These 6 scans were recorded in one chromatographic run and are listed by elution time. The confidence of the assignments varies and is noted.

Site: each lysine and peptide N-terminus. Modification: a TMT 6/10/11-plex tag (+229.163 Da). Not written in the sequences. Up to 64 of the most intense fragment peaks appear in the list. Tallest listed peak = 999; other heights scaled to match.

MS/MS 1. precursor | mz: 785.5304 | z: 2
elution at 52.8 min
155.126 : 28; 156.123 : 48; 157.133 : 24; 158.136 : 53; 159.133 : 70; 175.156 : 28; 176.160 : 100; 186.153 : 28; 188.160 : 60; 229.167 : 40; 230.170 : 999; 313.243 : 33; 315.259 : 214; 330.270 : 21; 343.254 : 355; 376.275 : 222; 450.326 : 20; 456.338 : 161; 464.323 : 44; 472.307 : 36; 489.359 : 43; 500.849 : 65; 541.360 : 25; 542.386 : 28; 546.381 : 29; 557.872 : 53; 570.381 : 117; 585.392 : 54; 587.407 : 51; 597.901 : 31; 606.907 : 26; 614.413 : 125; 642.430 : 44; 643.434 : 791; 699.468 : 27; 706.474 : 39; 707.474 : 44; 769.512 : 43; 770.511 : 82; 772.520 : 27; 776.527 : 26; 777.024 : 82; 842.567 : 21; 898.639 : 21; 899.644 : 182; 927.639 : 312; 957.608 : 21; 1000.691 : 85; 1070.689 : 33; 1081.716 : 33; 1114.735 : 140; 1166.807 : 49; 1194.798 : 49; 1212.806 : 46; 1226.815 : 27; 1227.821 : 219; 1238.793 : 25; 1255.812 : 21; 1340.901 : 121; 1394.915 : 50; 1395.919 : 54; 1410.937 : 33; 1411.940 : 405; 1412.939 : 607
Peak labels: y1+ +K = 376.28; y2+ +L = 489.36; y3+ +G = 546.38; y4+ +P = 643.43; y5+ +K = 1000.69; y5++ = 500.85; y6+ +N = 1114.74; y6++ = 557.87; y7+ +L = 1227.82; y7++ = 614.41; b1+ +I = 343.25; b2+ +L = 456.34; b3+ +N = 570.38; b4+ +K = 927.64; b4++ = 464.32; b6+ +PG = 1081.72; b6++ = 541.36; b7+ +L = 1194.80; b7++ = 597.90; a1+ = 315.26; a3+ = 542.39; a4+ = 899.64; a7+ = 1166.81; precursor-H2O++ = 776.53; precursor-NH3++ = 777.02; internal-NK = 472.31; internal-LNK = 585.39; whole tag = 230.17
Candidate: ILNKPGLK [firm, 99%]
Formula: C65[13C]12H135N14[15N]3O16; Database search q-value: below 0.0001; Measured neutral mass: 1569.046 Da

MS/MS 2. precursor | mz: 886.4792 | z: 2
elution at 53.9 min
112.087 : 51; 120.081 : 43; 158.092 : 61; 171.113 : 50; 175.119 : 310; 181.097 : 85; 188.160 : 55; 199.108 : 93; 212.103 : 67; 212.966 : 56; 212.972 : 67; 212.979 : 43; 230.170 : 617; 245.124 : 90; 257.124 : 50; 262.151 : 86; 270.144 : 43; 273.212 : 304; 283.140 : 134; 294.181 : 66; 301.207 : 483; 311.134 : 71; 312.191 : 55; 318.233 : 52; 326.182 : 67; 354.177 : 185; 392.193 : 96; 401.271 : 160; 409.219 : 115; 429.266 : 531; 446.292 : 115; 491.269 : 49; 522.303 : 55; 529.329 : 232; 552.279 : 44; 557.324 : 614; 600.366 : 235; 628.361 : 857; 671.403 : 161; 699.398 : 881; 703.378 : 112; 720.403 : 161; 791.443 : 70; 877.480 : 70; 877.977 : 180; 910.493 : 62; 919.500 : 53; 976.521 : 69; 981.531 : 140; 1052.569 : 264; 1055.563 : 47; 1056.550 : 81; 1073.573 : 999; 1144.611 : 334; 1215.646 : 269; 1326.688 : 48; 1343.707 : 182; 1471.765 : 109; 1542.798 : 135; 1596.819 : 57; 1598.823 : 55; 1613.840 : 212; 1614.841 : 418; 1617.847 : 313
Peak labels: y1+ +R = 175.12; y2+ +S = 262.15; y3+ +F = 409.22; y4+ +I = 522.30; y6+ +PT = 720.40; y7+ +A = 791.44; y9+ +GA = 919.50; y10+ +G = 976.52; y11+ +P = 1073.57; y12+ +A = 1144.61; y13+ +A = 1215.65; y14+ +Q = 1343.71; y15+ +Q = 1471.77; b1+ +A = 301.21; b2+ +Q = 429.27; b3+ +Q = 557.32; b4+ +A = 628.36; b5+ +A = 699.40; b8+ +PGG = 910.49; b9+ +A = 981.53; b10+ +A = 1052.57; y1-NH3+ = 158.09; y2-NH3+ = 245.12; y3-NH3+ = 392.19; y6-NH3+ = 703.38; y11-H2O+ = 1055.56; y11-NH3+ = 1056.55; y14-NH3+ = 1326.69; a1+ = 273.21; a2+ = 401.27; a3+ = 529.33; a4+ = 600.37; a5+ = 671.40; precursor-H2O++ = 877.48; precursor-NH3++ = 877.98; internal-PT-CO = 171.11; internal-PT-H2O = 181.10; internal-PT = 199.11; internal-PGG = 212.10; internal-QQ = 257.12; internal-APT = 270.14; internal-APGG = 283.14; internal-PTI-H2O = 294.18; internal-PTI = 312.19; internal-PGGAA = 354.18; imm. R-NH3 = 112.09; imm. F = 120.08; whole tag = 230.17
Candidate: AQQAAPGGAAPTIFSR [firm, 99%]
Formula: C75[13C]4H127N22[15N]O23; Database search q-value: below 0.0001; Measured neutral mass: 1770.944 Da

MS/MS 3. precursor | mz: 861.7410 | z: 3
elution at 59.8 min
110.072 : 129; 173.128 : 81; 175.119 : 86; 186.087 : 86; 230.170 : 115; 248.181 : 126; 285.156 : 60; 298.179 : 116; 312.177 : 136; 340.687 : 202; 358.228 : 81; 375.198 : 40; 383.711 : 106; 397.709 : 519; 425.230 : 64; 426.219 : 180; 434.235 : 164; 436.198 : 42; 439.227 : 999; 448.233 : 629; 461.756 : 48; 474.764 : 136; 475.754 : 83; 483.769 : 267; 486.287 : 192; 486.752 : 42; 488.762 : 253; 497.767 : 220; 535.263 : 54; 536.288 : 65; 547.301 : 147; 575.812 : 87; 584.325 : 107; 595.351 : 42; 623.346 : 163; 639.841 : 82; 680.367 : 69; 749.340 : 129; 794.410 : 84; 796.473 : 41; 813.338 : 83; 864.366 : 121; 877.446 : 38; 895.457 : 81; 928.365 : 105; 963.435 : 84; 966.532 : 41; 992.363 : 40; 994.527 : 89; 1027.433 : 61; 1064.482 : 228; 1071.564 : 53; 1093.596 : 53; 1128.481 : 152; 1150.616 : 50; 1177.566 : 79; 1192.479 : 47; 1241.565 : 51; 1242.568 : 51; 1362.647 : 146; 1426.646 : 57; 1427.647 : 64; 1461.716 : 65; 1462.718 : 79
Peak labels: y1+ +R = 175.12; y4+ +GGM[Oxidation] = 436.20; y8+ = 992.36; y10+ +TV = 1192.48; b1+ +Q = 358.23; b2+ +Q = 486.29; b3+ +H = 623.35; b3++ = 312.18; b4+ +G = 680.37; b4++ = 340.69; b5+ +N = 794.41; b5++ = 397.71; b6+ +T = 895.46; b6++ = 448.23; b7+ +V = 994.53; b7++ = 497.77; b8+ +V = 1093.60; b8++ = 547.30; b9+ +G = 1150.62; b9++ = 575.81; b10++ +Q = 639.84; y5-CH4SO+ = 535.26; y7-CH4SO+ = 813.34; y8-CH4SO+ = 928.37; y9-CH4SO+ = 1027.43; y10-CH4SO+ = 1128.48; y11-CH4SO+ = 1241.57; y13-CH4SO+ = 1426.65; b6-H2O+ = 877.45; b6-H2O++ = 439.23; b7-H2O++ = 488.76; a3+ = 595.35; a7+ = 966.53; internal-GQ = 186.09; internal-VGQ = 285.16; imm. H = 110.07; whole tag = 230.17; y11-CH4SO+ isotope = 1242.57; y13-CH4SO+ isotope = 1427.65
Candidate: QQHGNTVVGQITVDMM[Oxidation]YGGM[Oxidation]R [tentative, 50%]; or QQHGNTVVGQITVDM[Oxidation]MYGGM[Oxidation]R [tentative, 45%]; or QQHGNTVVGQITVDM[Oxidation]M[Oxidation]YGGMR [speculative, 5%]
Measured neutral mass: 2582.201 Da

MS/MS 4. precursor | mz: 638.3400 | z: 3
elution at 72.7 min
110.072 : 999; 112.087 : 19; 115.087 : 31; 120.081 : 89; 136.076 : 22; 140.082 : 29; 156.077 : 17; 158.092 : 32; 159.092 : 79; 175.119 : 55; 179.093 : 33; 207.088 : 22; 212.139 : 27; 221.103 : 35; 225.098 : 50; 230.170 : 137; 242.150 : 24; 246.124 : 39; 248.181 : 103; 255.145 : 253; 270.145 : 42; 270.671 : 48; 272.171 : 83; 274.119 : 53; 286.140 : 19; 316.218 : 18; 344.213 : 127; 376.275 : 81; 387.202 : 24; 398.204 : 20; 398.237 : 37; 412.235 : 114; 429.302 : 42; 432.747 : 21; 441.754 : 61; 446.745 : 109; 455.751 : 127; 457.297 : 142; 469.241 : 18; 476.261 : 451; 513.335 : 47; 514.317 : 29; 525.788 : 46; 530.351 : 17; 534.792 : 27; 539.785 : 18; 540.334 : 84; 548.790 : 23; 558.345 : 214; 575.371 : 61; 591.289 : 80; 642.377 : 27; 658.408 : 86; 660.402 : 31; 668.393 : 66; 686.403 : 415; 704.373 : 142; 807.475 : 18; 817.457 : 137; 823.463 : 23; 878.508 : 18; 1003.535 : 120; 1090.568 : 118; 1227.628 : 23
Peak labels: y1+ +R = 175.12; y2+ +P = 272.17; y4+ +GF = 476.26; y5+ +D = 591.29; y6+ +L = 704.37; y7+ +L = 817.46; y8+ +W = 1003.54; y9+ +S = 1090.57; y10+ +H = 1227.63; b1+ +N = 344.21; b2+ +L = 457.30; b3+ +T = 558.35; b4+ +Q = 686.40; b5+ +H = 823.46; b5++ = 412.24; b6++ +S = 455.75; b7++ +W = 548.79; y1-NH3+ = 158.09; y2-NH3+ = 255.15; b3-H2O+ = 540.33; b4-H2O+ = 668.39; b6-H2O++ = 446.75; b7-H2O++ = 539.79; a1+ = 316.22; a2+ = 429.30; a3+ = 530.35; a4+ = 658.41; internal-HS-H2O = 207.09; internal-HS = 225.10; internal-SW-CO = 246.12; internal-SW = 274.12; internal-LDG = 286.14; internal-SWL = 387.20; imm. H = 110.07; imm. R-NH3 = 112.09; imm. F = 120.08; imm. W = 159.09; whole tag = 230.17
Candidate: NLTQHSWLLDGFPR [firm, 99%]
Formula: C85[13C]4H134N23[15N]O23; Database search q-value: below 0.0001; Measured neutral mass: 1911.998 Da

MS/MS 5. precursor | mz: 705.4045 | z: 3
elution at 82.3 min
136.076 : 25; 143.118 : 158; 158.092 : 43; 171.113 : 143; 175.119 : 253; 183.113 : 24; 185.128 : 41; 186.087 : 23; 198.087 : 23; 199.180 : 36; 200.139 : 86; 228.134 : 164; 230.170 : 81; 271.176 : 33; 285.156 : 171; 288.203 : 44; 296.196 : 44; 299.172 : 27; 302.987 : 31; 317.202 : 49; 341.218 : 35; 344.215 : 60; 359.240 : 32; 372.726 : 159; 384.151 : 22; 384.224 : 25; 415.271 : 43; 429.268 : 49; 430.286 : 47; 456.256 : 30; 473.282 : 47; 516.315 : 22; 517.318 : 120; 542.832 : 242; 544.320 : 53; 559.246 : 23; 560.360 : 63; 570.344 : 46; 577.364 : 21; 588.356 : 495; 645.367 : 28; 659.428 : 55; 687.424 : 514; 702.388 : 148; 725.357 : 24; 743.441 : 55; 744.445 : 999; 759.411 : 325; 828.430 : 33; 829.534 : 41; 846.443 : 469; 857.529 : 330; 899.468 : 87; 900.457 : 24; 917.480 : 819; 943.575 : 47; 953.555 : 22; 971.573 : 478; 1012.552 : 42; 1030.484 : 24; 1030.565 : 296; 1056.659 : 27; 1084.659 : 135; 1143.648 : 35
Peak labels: y1+ +R = 175.12; y2+ +L = 288.20; y3+ +A = 359.24; y4+ +N = 473.28; y5+ +A = 544.32; y6+ +T = 645.37; y7+ +G = 702.39; y8+ +G = 759.41; y9+ +S = 846.44; y10+ +A = 917.48; y11+ +I = 1030.57; y12+ +L = 1143.65; b1+ +S = 317.20; b2+ +L = 430.29; b3+ +S = 517.32; b4+ +A = 588.36; b5+ +V = 687.42; b6+ +G = 744.45; b7+ +L = 857.53; b8+ +N = 971.57; b9+ +L = 1084.66; y1-NH3+ = 158.09; y2-NH3+ = 271.18; y4-NH3+ = 456.26; y9-H2O+ = 828.43; y10-H2O+ = 899.47; y10-NH3+ = 900.46; y11-H2O+ = 1012.55; b4-H2O+ = 570.34; b8-H2O+ = 953.56; a4+ = 560.36; a5+ = 659.43; a7+ = 829.53; a8+ = 943.58; a9+ = 1056.66; internal-AV-CO = 143.12; internal-AV = 171.11; internal-IA = 185.13; internal-AN = 186.09; internal-LN-CO = 200.14; internal-LN = 228.13; internal-GLN = 285.16; internal-NAL = 299.17; internal-LNL = 341.22; internal-VGLN = 384.22; whole tag = 230.17
Candidate: SLSAVGLNLIASGGTANALR [firm, 99%]
Formula: C88[13C]4H161N26[15N]O29; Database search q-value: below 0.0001; Measured neutral mass: 2113.192 Da

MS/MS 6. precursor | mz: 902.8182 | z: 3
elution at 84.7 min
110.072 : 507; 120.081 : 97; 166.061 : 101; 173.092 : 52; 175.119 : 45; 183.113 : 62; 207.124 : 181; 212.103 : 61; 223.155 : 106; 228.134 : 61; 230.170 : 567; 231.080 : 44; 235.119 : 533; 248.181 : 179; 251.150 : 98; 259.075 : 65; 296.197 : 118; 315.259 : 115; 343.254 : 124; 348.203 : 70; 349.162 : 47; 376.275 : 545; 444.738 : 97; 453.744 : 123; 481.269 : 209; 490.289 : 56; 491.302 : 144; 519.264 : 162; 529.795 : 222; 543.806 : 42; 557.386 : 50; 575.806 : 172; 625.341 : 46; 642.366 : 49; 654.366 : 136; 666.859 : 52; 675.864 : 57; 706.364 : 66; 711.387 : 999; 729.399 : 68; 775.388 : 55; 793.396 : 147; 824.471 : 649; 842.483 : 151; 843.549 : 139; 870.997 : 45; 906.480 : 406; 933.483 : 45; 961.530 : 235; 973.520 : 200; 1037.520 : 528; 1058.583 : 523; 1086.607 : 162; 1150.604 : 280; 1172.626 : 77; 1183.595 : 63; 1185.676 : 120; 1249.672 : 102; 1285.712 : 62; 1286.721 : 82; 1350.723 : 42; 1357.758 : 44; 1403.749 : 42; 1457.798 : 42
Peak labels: y1+ +K = 376.28; y2+ +D = 491.30; y3+ +Y = 654.37; y4+ +G = 711.39; y5+ +I = 824.47; y6+ +H = 961.53; y6++ = 481.27; y7+ +P = 1058.58; y7++ = 529.80; y8+ +N = 1172.63; y9+ +L = 1285.71; y11+ +TA = 1457.80; y11++ = 729.40; b1+ +L = 343.25; b2+ +M[Oxidation] = 490.29; b4+ +SE = 706.36; b5+ +S = 793.40; b6+ +L = 906.48; b7+ +M = 1037.52; b8+ +L = 1150.60; b9+ +V = 1249.67; b10+ +T = 1350.72; b4-CH4SO+ = 642.37; b5-H2O+ = 775.39; b6-CH4SO+ = 842.48; b7-CH4SO+ = 973.52; b8-CH4SO+ = 1086.61; b9-CH4SO+ = 1185.68; b10-CH4SO+ = 1286.72; b11-CH4SO+ = 1357.76; b11-H2O+ = 1403.75; b15-NH3++ = 933.48; a1+ = 315.26; internal-TA = 173.09; internal-PH-CO = 207.12; internal-NP = 212.10; internal-HI-CO = 223.16; internal-LN = 228.13; internal-PH = 235.12; internal-HI = 251.15; internal-PHI = 348.20; internal-NPH = 349.16; imm. H = 110.07; whole tag = 230.17
Candidate: LM[Oxidation]SESLMLVTALNPHIGYDK [firm, 99%]
Formula: C115[13C]8H202N26[15N]2O35S2; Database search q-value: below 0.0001; Measured neutral mass: 2705.433 Da

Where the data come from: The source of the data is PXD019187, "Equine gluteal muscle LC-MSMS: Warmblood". Sample organism: Equus caballus. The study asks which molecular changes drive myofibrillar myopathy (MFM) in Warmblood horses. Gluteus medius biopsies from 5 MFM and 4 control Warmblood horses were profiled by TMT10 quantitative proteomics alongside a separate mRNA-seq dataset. Experimental condition: strain: Warmblood; material: gluteus medius muscle; mixed groups: myofibrillar myopathy and control horses in one TMT10 set; extract: RIPA buffer protein extract, tryptic peptides. Proteolysis was carried out with trypsin. MS/MS acquired on Q Exactive HF.